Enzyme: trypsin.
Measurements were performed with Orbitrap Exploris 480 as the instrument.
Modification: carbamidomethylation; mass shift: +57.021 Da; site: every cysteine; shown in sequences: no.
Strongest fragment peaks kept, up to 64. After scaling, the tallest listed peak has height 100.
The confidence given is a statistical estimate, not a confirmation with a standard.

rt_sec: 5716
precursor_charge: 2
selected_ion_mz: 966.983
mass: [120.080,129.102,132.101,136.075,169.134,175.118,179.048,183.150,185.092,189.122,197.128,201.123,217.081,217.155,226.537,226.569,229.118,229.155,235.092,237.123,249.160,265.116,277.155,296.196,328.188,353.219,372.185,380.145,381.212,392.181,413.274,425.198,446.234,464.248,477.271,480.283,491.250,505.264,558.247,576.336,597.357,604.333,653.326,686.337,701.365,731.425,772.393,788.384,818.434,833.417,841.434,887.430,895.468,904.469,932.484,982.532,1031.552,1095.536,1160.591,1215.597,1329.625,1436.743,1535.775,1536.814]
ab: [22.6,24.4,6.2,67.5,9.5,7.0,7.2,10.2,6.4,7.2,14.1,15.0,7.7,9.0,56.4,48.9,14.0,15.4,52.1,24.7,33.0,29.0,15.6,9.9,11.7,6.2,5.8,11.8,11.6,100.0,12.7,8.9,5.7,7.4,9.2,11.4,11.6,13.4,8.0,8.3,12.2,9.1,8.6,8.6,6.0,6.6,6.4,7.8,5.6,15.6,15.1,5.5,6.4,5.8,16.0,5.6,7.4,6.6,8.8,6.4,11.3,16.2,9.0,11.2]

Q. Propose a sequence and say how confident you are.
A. LYDLVNSLQDKFVYTD (confidence 99%)

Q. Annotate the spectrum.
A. 392.181 -> b3 | 136.075 -> imm Y | 235.092 -> y2 | 249.160 -> a2 | 120.080 -> imm F | 1436.743 -> b12 | 277.155 -> b2 | 841.434 -> b14-NH3(2+) | 201.123 -> internal-SL | 229.118 -> internal-DL | 505.264 -> b4 | 380.145 -> y3-H2O | 328.188 -> internal-DLV | 491.250 -> internal-YDLV | 1329.625 -> y11 | 477.271 -> a4 | 604.333 -> b5 | 576.336 -> a5 | 788.384 -> b7-NH3 | 217.081 -> y2-H2O | 772.393 -> y6 | 1215.597 -> y10 | 372.185 -> internal-QDK

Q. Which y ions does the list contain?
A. y2, y6, y10 and y11.

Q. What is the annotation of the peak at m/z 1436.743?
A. What appears at m/z 1436.743 is b12, namely the first 12 residues (LYDLVNSLQDKF), charge 1+.